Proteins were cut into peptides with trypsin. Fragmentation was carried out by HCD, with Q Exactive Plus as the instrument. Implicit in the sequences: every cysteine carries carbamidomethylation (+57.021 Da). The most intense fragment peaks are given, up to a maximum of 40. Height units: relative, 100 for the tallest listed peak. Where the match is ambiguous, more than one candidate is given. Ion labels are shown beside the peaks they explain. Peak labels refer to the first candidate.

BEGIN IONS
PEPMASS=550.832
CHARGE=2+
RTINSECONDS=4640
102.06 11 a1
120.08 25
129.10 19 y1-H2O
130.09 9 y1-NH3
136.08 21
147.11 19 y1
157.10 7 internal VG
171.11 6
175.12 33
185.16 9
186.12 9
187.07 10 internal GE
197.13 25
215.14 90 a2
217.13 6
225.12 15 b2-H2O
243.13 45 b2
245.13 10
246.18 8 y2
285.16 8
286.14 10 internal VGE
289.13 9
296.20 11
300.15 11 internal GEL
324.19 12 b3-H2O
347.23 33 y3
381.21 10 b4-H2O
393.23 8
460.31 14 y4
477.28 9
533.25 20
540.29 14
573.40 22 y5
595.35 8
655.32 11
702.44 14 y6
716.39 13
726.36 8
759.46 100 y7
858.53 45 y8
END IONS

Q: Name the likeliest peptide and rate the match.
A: ELVGELITVK (99%)
Likely also present: EDGKIDYTADFFAR [z=3] - 175.12 = y1, 393.23 = y3, 540.29 = y4, 655.32 = y5, 726.36 = y6